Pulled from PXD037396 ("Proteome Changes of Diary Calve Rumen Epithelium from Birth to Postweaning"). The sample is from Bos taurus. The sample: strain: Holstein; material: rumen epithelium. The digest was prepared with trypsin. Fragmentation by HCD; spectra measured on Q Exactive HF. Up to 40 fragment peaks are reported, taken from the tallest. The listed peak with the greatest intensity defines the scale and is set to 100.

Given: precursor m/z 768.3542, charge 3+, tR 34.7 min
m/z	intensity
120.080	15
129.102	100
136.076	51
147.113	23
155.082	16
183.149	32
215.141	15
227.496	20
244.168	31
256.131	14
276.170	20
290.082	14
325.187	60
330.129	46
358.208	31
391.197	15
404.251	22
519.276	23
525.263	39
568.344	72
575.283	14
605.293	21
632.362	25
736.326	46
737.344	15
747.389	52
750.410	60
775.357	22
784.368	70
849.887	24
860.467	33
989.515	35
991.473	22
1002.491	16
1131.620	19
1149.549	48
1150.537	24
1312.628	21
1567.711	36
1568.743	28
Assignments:
120.080 → imm. F
129.102 → y1-H2O
136.076 → imm. Y
147.113 → y1
155.082 → int. PG
256.131 → int. PGT
276.170 → b2
290.082 → int. C(cam)E
330.129 → int. DDV
391.197 → b3
404.251 → y3
519.276 → y4
575.283 → y9^2+
605.293 → b5
632.362 → y5
736.326 → b6
747.389 → y6
775.357 → y13-H2O^2+
784.368 → y13^2+
849.887 → y14^2+
860.467 → y7
989.515 → y8
1149.549 → y9
1567.711 → y13
Best candidate: FKDDVMPGTYC(cam)EIDLDKEK
How sure: 99%
Not ruled out: none
Explained intensity: 61%
Backbone bonds with an ion: 12 of 18
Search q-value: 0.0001
Protein match: Transmembrane 9 superfamily member (TM9SF3, E1BMF1)
Location: 96-114
Order taken from the database: F1-K2, D4-V5, P7-Y10, K17-E18